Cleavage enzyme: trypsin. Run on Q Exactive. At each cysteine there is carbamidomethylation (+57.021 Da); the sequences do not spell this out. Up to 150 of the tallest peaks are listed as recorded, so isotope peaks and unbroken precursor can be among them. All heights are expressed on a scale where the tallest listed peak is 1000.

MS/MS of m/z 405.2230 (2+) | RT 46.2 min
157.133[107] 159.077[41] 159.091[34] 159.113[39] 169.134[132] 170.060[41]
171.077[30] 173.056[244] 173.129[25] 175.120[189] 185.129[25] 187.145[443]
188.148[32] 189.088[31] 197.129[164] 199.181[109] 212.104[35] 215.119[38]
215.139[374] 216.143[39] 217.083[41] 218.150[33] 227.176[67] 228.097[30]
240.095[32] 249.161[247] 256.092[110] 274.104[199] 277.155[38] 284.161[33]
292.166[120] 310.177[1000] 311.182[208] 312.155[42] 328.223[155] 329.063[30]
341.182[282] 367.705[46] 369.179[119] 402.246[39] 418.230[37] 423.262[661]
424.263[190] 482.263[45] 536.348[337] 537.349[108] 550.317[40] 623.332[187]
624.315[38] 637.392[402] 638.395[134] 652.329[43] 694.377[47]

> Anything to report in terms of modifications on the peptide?
Modifications to report: none.

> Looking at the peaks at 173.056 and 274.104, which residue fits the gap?
Gap of 101.048 observed, consistent with residue mass 101.048 for threonine (T).

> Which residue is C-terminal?
K, that is, lysine.

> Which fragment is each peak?
y2 (310.18) | y3 (423.26) | internal TL-CO (187.15) | y5 (637.39) | internal TL (215.14) | y4 (536.35) | internal LY-CO (249.16) | b2 (173.06) | y2 isotope (311.18) | b3 (274.10) | y3 isotope (424.26) | internal TL-H2O (197.13) | internal TLL (328.22) | y5 isotope (638.40) | y2-H2O (292.17) | b4-H2O (369.18) | b3-H2O (256.09) | internal LL-CO (199.18) | y4 isotope (537.35) | internal LL (227.18) | y6-H2O++ (367.71) | b5-H2O (482.26) | internal DT (217.08) | internal TL isotope (216.14) | internal LY (277.16) | internal TL-CO isotope (188.15) | internal DT-CO (189.09)

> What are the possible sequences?
GDTLLYK
P(correct): 95%
Could also be: none